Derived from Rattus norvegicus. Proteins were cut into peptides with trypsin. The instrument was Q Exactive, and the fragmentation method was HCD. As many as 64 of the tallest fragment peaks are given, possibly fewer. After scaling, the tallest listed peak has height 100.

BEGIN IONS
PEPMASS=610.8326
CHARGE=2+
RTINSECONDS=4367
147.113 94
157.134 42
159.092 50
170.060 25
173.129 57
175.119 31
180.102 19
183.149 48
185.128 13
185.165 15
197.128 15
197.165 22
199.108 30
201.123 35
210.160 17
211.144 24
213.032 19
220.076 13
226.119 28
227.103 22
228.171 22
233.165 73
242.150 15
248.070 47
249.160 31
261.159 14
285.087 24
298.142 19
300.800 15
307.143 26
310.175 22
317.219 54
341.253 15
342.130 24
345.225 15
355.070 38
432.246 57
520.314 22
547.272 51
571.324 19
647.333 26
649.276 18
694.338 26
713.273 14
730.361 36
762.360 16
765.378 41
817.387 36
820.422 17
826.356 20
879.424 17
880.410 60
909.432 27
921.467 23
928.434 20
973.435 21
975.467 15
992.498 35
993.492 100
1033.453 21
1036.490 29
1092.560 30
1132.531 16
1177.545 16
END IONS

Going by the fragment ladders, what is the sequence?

The precursor at m/z 610.8326, charge 2+, has a neutral mass of 1219.651 Da.

The y series is read from the C-terminus and starts from water plus a proton (19.018):
y1 147.113: +128.095 = K
y3 317.219: +170.106 = a gap that may be A + V, or G + L/I (this step gives no order)
y4 432.246: +115.027 = D
y5 547.272: +115.026 = D
y6 694.338: +147.066 = F
y7 765.378: +71.040 = A
y8 880.410: +115.032 = perhaps D
y9 993.492: +113.082 = L/I
y10 1092.560: +99.068 = V
Remaining mass between the last y ion and MH+: 128.10 = K

The b-ion series, read from the N-terminus, with a start of 1.007 (one proton):
b2 228.171: +227.164 = a gap that may be K + V (this step gives no order)
b3 341.253: +113.082 = L/I

Result: KVL[115.032 Da]AFDD[170.106 Da]K, incomplete where a mass is shown. I and L are not distinguished.

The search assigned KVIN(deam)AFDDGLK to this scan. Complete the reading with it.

115.032 Da is N(deam), whose residues add up to 115.027.
170.106 Da is GL, whose residues add up to 170.106.
Whole peptide: calculated 1219.645 Da, measured 1219.651.

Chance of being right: 99%
Annotated peaks: y(9) = 993.49, y(1) = 147.11, y(8) = 880.41, y(4) = 432.25, y(3) = 317.22, y(5) = 547.27, y(7) = 765.38, y(10) = 1092.56, y(6) = 694.34, b(2)-NH3 = 211.14, b(2) = 228.17, b(2)-H2O = 210.16, y(9)-H2O = 975.47, b(3) = 341.25